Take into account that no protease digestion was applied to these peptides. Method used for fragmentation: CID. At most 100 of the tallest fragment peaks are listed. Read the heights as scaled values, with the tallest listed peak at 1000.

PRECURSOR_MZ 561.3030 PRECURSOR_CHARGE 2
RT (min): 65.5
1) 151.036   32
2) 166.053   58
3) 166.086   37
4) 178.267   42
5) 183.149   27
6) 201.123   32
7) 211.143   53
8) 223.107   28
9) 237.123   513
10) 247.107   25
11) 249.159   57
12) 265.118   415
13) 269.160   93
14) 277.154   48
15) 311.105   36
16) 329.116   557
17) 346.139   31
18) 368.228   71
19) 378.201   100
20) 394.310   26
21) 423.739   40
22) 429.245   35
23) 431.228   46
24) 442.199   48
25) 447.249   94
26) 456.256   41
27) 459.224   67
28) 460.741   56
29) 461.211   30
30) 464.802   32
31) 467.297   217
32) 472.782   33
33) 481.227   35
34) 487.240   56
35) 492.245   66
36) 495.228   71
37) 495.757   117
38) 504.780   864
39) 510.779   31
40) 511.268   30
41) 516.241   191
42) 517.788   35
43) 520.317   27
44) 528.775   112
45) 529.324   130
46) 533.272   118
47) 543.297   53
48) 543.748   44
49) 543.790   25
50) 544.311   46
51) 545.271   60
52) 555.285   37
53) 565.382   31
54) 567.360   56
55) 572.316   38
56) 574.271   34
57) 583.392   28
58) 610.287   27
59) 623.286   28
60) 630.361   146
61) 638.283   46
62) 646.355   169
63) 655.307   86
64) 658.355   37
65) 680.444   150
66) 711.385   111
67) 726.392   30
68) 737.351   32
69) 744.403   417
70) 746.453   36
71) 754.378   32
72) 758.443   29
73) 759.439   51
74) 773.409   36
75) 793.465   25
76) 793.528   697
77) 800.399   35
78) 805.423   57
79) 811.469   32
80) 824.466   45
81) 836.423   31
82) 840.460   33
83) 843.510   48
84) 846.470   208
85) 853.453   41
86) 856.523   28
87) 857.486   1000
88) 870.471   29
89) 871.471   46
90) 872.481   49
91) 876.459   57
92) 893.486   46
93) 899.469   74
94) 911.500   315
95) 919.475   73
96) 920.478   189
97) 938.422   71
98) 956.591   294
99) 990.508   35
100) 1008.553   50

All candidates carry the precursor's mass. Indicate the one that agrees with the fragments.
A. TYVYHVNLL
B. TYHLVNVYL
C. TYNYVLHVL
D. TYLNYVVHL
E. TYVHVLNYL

Chosen: D (TYLNYVVHL). Tally of matched b and y ions: 6 for A, 6 for B, 8 for C, 16 for D and 6 for E.

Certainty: 0.99
Explained peaks: 237.123 [a2], 247.107 [b2-H2O], 265.118 [b2], 269.160 [y2], 368.228 [y3], 378.201 [b3], 429.245 [y7^2], 467.297 [y4], 487.240 [b8-NH3^2], 492.245 [b4], 495.757 [b8^2], 510.779 [y8^2], 630.361 [y5], 638.283 [b5-NH3], 655.307 [b5], 737.351 [b6-NH3], 744.403 [y6], 754.378 [b6], 836.423 [b7-NH3], 840.460 [y7-NH3], 853.453 [b7], 857.486 [y7], 990.508 [b8]
Likely interfering peptide: LPSLRILYM(ox) (2+, m/z 561.32): 166.053 [y1], 211.143 [b2], 329.116 [y2], 442.199 [y3], 555.285 [y4], 567.360 [b5], 680.444 [b6], 711.385 [y5], 793.528 [b7], 824.466 [y6], 911.500 [y7], 956.591 [b8], 1008.553 [y8]